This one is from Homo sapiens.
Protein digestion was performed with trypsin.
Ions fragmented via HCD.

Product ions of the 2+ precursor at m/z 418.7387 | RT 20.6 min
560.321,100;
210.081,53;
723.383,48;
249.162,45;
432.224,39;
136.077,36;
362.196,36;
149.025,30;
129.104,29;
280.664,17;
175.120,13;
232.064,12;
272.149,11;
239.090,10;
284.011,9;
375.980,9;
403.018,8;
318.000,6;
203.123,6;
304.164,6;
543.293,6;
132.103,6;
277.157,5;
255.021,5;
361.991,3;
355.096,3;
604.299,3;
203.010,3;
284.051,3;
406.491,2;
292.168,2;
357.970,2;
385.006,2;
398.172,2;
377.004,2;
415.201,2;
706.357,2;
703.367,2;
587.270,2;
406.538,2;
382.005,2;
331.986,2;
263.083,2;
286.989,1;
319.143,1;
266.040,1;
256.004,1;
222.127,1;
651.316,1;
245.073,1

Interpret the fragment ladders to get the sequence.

The precursor appears at m/z 418.7387 with charge 2+; its neutral mass is 835.463 Da.

Reading from the C-terminal end, the y series starts at water plus a proton (19.018):
y1 175.120: +156.102 = R
y2 304.164: +129.044 = E
y3 432.224: +128.060 = Q
y4 560.321: +128.097 = K
y5 723.383: +163.062 = Y
The whole peptide (MH+) lies 113.09 above the last y ion, matching L/I

The match is the peptide LYKQER. Its calculated mass is 835.455 Da. The ladders do not distinguish L from I.

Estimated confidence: 99%
Marked peaks:
| m/z | ion |
|---|---|
| 560.321 | y4 |
| 723.383 | y5 |
| 249.162 | a2 |
| 432.224 | y3 |
| 136.077 | Imm-Y |
| 362.196 | y5^2 |
| 280.664 | y4^2 |
| 175.120 | y1 |
| 272.149 | y4-NH3^2 |
| 304.164 | y2 |
| 543.293 | y4-NH3 |
| 277.157 | b2 |
| 292.168 | internal YK |
| 415.201 | y3-NH3 |
| 706.357 | y5-NH3 |